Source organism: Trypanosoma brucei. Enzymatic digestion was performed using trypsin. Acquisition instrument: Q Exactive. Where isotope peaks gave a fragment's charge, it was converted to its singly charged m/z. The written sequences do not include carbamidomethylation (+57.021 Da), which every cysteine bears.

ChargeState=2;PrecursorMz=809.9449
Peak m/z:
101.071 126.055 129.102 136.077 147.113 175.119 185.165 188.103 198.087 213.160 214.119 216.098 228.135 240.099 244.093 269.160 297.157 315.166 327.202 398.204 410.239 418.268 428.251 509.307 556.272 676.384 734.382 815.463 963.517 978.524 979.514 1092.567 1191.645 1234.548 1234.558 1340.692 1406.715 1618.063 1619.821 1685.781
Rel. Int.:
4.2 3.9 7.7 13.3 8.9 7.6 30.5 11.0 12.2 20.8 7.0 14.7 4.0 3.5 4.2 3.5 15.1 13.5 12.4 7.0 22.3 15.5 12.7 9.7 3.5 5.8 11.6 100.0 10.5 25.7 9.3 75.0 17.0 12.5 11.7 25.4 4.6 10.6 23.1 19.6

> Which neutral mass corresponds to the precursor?
Multiplying (m/z − 1.00728) by 2 gives a neutral mass of 1617.875 Da.

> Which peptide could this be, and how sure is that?
  LVNTVNYPSNVSALK, 99%

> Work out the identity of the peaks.
147.113 (y1 +K), 418.268 (y4 +SAL), 815.463 (y8), 978.524 (y9 +Y), 1092.567 (y10 +N), 1191.645 (y11 +V), 1406.715 (y13 +NT), 213.160 (b2 +LV), 327.202 (b3 +N), 428.251 (b4 +T), 129.102 (y1-18), 410.239 (b4-18), 509.307 (b5-18), 185.165 (a2), 188.103 (internal NT-28), 198.087 (internal NT-18), 214.119 (internal VN), 216.098 (internal NT), 297.157 (internal VNT-18), 315.166 (internal VNT), 398.204 (internal PSNV), 556.272 (internal PSNVSA), 136.077 (immonium Y)

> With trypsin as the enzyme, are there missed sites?
No, none.

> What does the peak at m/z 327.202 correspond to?
At m/z 327.202 the ion is b3, which denotes the first 3 residues (LVN), charge 1+.

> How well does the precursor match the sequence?
Theory gives m/z 809.9436; the error is then +1.6 ppm.